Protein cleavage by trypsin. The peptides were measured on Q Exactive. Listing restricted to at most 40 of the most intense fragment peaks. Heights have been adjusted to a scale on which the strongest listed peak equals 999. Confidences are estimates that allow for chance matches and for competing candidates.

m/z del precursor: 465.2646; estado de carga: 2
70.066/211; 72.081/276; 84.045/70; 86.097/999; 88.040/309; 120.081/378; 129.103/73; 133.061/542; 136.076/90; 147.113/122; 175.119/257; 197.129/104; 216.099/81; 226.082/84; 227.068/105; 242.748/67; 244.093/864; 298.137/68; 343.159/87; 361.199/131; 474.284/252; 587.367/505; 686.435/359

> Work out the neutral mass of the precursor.
928.515 Da, i.e. (m/z − 1.00728) × 2.

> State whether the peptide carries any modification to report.
None.

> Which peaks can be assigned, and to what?
- immonium L/I, 86.097
- b2, 244.093
- y4, 587.367
- y5, 686.435
- a1, 88.040
- immonium V, 72.081
- y1, 175.119
- y3, 474.284
- y2, 361.199
- b2-NH3, 227.068
- b3, 343.159
- b2-H2O, 226.082
- a2, 216.099
- immonium Q-NH3, 84.045

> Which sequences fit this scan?
DQVLIWR
Match probability: 99%
Runners-up: n/a

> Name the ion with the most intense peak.
m/z 86.097 is immonium L/I: the immonium ion of leucine or isoleucine.

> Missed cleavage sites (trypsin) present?
The peptide contains none.

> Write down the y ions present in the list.
y1, y2, y3, y4 and y5.